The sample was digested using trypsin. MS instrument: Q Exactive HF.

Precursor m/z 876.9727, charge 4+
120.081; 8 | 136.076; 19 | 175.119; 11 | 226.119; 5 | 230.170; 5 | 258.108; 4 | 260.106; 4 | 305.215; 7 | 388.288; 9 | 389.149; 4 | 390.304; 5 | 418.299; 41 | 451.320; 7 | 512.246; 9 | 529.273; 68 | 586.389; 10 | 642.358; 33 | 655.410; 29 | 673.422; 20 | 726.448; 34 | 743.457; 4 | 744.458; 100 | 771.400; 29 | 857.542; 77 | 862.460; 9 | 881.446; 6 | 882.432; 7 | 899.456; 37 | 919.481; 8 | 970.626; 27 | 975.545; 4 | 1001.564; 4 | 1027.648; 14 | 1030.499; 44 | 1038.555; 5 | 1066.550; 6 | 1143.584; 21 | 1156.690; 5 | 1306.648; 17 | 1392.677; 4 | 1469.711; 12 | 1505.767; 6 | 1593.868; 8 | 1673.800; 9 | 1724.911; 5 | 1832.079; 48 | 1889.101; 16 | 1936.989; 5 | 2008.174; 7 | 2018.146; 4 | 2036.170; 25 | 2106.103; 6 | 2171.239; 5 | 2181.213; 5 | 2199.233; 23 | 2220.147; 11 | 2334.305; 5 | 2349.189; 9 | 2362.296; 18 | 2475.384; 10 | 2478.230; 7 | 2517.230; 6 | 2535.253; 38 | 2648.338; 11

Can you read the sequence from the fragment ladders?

Given a precursor m/z of 876.9727 and a charge of 4+, the neutral mass equals 3503.862 Da.

y series, C-terminal residue first, counted from water plus a proton (19.018):
y1 175.119: +156.101 = R
y? 529.273: +354.154 = a gap that this step does not resolve
y? 642.358: +113.085 = L/I
y? 771.400: +129.042 = E
y? 899.456: +128.056 = Q
y? 1030.499: +131.043 = M
y? 1143.584: +113.085 = L/I
y? 1306.648: +163.064 = Y
y? 1469.711: +163.063 = Y
y? 1673.800: +204.089 = perhaps F + G (order unknown)
y? 2106.103: +432.303 = K(+304.21)
y? 2220.147: +114.044 = N
y? 2349.189: +129.042 = E
y? 2478.230: +129.041 = E
y? 2535.253: +57.023 = G
y? 2648.338: +113.085 = L/I
Step from the last y ion to MH+: 856.53 = a gap that this step does not resolve

The b series is read from the N-terminus and starts from a proton (1.007):
b1 418.299: +417.292 = L/I with the terminal +304.21
b3 586.389: +168.090 = perhaps A + P (order unknown)
b4 673.422: +87.033 = S
b5 744.458: +71.036 = A
b6 857.542: +113.084 = L/I
b7 970.626: +113.084 = L/I
b8 1027.648: +57.022 = G
b9 1156.690: +129.042 = E
b? 1832.079: +675.389 = a gap that this step does not resolve
b? 1889.101: +57.022 = G
b? 2036.170: +147.069 = F
b? 2199.233: +163.063 = Y
b? 2362.296: +163.063 = Y
b? 2475.384: +113.088 = L/I

The steps fix [+304.2071]-L[gap 168.090]SALLGEENK[+304.2071]GFYYLMQEL[gap 354.154]R, where a mass stands for residues that they leave open. Read L as L or I.

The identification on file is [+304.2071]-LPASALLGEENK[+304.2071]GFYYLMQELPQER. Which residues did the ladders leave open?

Gap 168.090 -> PA (168.090)
Gap 354.154 -> PQE (354.154)
The peptide's calculated mass is 3503.862 Da.

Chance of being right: 0.99
Interpreted peaks: 175.119 = y1+ +R, 529.273 = y4+ +PQE, 642.358 = y5+ +L, 771.400 = y6+ +E, 899.456 = y7+ +Q, 1030.499 = y8+ +M, 1143.584 = y9+ +L, 1306.648 = y10+ +Y, 1469.711 = y11+ +Y, 1673.800 = y13+ +GF, 2106.103 = y14+ +K[+304.2071], 2220.147 = y15+ +N, 2349.189 = y16+ +E, 2478.230 = y17+ +E, 2535.253 = y18+ +G, 2648.338 = y19+ +L, 418.299 = b1+ +[+304.2071]-L, 586.389 = b3+ +PA, 673.422 = b4+ +S, 744.458 = b5+ +A, 857.542 = b6+ +L, 970.626 = b7+ +L, 1027.648 = b8+ +G, 1156.690 = b9+ +E, 1832.079 = b12+ +ENK[+304.2071], 1889.101 = b13+ +G, 2036.170 = b14+ +F, 2199.233 = b15+ +Y, 2362.296 = b16+ +Y, 2475.384 = b17+ +L, 512.246 = y4-NH3+, 881.446 = y7-H2O+, 882.432 = y7-NH3+, 2517.230 = y18-H2O+, 655.410 = b4-H2O+, 726.448 = b5-H2O+, 2018.146 = b14-H2O+, 2181.213 = b15-H2O+, 390.304 = a1+, 2008.174 = a14+, 2171.239 = a15+, 2334.305 = a16+, 226.119 = internal-PQ, 258.108 = internal-QE, 260.106 = internal-MQ, 389.149 = internal-MQE, 120.081 = imm. F, 136.076 = imm. Y, 305.215 = whole tag